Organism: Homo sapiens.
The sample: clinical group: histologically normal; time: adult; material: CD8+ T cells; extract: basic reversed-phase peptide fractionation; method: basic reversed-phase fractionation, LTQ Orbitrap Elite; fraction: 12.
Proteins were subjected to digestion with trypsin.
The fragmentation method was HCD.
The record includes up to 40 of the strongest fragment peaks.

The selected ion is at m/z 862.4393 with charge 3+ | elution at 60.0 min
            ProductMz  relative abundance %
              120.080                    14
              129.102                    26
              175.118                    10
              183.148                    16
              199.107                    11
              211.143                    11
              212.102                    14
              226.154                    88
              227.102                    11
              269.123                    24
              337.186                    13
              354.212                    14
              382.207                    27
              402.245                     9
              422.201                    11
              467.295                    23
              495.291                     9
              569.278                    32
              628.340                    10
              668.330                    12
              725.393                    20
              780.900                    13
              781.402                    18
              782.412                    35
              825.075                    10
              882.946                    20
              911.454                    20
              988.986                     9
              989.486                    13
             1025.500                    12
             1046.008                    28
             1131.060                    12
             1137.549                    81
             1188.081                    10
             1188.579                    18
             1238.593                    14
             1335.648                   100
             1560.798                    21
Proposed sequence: LPNGLGGPN(deam)GFPKPTPEEGPPELNR - 99%
Formula: C115H177N31O37
Precursor error: +1.5 ppm
Share of listed intensity explained: 93%
Protein match: Probable E3 ubiquitin-protein ligase IRF2BPL (IRF2BPL, Q9H1B7)
Protein positions: 189-213
Species: Homo sapiens
Order not fixed by the main ion series: L1-P2, P8-N9, G10-F11, P12-K13, P16-E17, P21-E22, L23-N24
Interpreted peaks: 1335.65 = y12, 226.15 = internal PK, 1137.55 = y10, 782.41 = y7, 569.28 = y10(2+), 1046.01 = y20(2+), 382.21 = b4, 269.12 = internal PNG, 467.30 = a5, 1560.80 = y14, 725.39 = y6, 882.95 = y16(2+), 911.45 = y8, 781.40 = y14(2+) isotope, 1188.58 = y23(2+) isotope, 183.15 = a2, 120.08 = Imm-F, 354.21 = a4, 1238.59 = y11, 212.10 = internal PN, 780.90 = y14(2+), 989.49 = y18(2+) isotope, 1025.50 = b11, 1131.06 = y22(2+), 668.33 = y12(2+), 211.14 = b2, 199.11 = internal PT, 227.10 = internal PE, 628.34 = y5, 1188.08 = y23(2+), 175.12 = y1, 402.25 = y3, 988.99 = y18(2+), 495.29 = b5